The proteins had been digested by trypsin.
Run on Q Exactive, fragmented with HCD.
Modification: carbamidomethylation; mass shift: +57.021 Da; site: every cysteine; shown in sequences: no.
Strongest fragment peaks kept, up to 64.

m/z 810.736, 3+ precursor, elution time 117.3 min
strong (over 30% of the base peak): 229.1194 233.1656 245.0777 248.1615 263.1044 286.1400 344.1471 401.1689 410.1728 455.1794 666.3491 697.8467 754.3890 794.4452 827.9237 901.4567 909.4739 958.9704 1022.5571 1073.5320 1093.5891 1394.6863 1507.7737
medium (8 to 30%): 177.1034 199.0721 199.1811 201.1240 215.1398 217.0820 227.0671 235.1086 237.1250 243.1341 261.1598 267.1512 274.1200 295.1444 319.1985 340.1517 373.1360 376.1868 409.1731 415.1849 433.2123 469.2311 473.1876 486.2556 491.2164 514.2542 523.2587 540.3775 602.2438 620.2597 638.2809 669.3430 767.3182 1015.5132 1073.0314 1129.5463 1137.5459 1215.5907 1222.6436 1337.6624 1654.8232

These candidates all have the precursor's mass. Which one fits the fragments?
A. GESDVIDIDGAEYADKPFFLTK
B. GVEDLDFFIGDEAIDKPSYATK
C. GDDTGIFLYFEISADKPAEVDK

GVEDLDFFIGDEAIDKPSYATK, choice B. b and y ions matched to peaks: 1 for A, 24 for B and 2 for C.

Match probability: 0.99
Fragment ions: 248.16 [y2], 319.20 [y3], 666.35 [y6], 794.45 [y7], 909.47 [y8], 1022.56 [y9], 1093.59 [y10], 1222.64 [y11], 1337.66 [y12], 669.34 [y12²⁺], 1394.69 [y13], 697.85 [y13²⁺], 1507.77 [y14], 754.39 [y14²⁺], 1654.82 [y15], 827.92 [y15²⁺], 901.46 [y16²⁺], 958.97 [y17²⁺], 1015.51 [y18²⁺], 1073.03 [y19²⁺], 1137.55 [y20²⁺], 286.14 [b3], 401.17 [b4], 514.25 [b5], 486.26 [a5], 1215.59 [precursor²⁺], 201.12 [int. VE-CO], 217.08 [int. ED-CO], 227.07 [int. ED-H2O], 229.12 [int. VE], 233.17 [int. FI-CO], 235.11 [int. YA], 245.08 [int. ED], 261.16 [int. FI], 263.10 [int. DF], 267.15 [int. FF-CO], 295.14 [int. FF], 344.15 [int. VED], 373.14 [int. GDEA], 376.19 [int. LDF], 410.17 [int. DFF], 415.18 [int. IGDE], 433.21 [int. FIGD], 473.19 [int. EDLD], 491.22 [int. DLDF], 523.26 [int. LDFF], 1073.53 [y19²⁺+i]